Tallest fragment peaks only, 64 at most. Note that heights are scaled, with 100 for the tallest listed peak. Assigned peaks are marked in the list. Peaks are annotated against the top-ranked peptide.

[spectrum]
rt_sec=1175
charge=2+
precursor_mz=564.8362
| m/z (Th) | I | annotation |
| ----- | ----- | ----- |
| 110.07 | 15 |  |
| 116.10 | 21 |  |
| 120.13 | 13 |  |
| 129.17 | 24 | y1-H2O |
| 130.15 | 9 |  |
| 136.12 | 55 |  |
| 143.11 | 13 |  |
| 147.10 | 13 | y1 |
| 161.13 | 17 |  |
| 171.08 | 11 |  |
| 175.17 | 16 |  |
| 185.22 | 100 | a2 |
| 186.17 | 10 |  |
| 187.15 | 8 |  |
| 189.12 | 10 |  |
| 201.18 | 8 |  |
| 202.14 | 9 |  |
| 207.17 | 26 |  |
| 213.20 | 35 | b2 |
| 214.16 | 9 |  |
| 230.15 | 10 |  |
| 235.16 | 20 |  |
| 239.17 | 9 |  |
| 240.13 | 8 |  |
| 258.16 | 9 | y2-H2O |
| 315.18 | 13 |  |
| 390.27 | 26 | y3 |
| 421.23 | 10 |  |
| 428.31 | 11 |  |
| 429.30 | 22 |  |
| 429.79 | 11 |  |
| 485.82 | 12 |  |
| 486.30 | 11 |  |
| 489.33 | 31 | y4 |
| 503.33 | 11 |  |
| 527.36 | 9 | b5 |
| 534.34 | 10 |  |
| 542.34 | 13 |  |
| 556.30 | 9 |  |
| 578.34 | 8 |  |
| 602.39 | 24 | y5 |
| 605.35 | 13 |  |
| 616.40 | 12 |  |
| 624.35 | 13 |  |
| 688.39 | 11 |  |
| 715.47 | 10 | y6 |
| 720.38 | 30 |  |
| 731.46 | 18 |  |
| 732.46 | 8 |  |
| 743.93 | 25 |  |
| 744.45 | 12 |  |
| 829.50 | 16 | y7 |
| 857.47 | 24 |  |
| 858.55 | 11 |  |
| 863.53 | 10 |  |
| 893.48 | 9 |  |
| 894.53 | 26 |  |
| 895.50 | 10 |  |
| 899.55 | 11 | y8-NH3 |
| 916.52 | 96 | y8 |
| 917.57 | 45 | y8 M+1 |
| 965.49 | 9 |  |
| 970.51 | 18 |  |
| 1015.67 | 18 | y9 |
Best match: IVSNLLVNEK
Match confidence: very high
Modifications: none
Theoretical neutral mass: 1127.6550 Da
Mass error: +2.5 ppm
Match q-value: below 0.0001
Source protein: Adenylosuccinate lyase (Nmar_1455, A9A3T9)
Position in protein: 343-352
Taxon: Nitrosopumilus maritimus
Neutral mass: 1127.658 Da
Residues the ladder does not order: N8-E9

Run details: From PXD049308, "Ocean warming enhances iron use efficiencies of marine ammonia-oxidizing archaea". The sample comes from Nitrosopumilus maritimus SCM1. The digesting enzyme was trypsin. Mass spectrometer used: Orbitrap Fusion. MS2 resolution: low (0.5 m/z tolerance).